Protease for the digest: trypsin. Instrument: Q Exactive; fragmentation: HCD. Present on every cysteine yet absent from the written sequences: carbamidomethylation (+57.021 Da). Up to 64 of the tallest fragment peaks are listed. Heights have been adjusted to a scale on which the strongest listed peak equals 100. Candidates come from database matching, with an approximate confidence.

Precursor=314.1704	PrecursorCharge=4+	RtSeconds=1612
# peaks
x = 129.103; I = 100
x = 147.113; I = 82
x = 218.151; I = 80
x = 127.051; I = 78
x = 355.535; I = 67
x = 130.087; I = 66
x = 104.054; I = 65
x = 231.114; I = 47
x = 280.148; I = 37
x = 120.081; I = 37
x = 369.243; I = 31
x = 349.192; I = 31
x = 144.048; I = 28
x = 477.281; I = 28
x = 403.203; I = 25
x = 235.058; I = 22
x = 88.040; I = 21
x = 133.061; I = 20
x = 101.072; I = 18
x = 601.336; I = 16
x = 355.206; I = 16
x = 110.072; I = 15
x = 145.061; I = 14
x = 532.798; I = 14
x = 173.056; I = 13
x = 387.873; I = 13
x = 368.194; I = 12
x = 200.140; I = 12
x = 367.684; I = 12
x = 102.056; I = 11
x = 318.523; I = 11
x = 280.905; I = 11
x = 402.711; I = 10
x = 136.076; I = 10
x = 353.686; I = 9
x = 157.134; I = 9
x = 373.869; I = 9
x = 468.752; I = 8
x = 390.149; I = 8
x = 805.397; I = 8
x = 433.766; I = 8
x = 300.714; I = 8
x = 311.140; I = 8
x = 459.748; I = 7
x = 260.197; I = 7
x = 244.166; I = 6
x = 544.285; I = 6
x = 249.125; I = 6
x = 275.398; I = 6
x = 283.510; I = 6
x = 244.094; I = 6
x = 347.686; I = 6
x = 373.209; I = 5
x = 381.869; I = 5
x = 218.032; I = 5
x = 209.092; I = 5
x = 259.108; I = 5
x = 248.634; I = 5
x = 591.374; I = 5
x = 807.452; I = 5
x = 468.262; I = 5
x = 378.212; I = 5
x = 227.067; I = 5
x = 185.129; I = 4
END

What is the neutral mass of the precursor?
1252.652 Da, calculated as (m/z − 1.00728) × 4.

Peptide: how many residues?
11 amino acid residues.

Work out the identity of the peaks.
88.040 imm D, 101.072 imm Q, 102.056 imm E, 110.072 imm H, 129.103 y1-H2O, 130.087 y1-NH3, 145.061 a2, 147.113 y1, 173.056 b2, 260.197 y2, 300.714 y5++, 318.523 y8+++, 369.243 y6++, 433.766 y7++, 477.281 y8++, 532.798 y9-NH3++

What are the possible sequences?
  GDQSEHRLALK, probability 0.99

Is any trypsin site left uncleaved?
No cut occurred after R7, so the count is 1.

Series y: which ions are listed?
y1, y2, y5, y6, y7 and y8.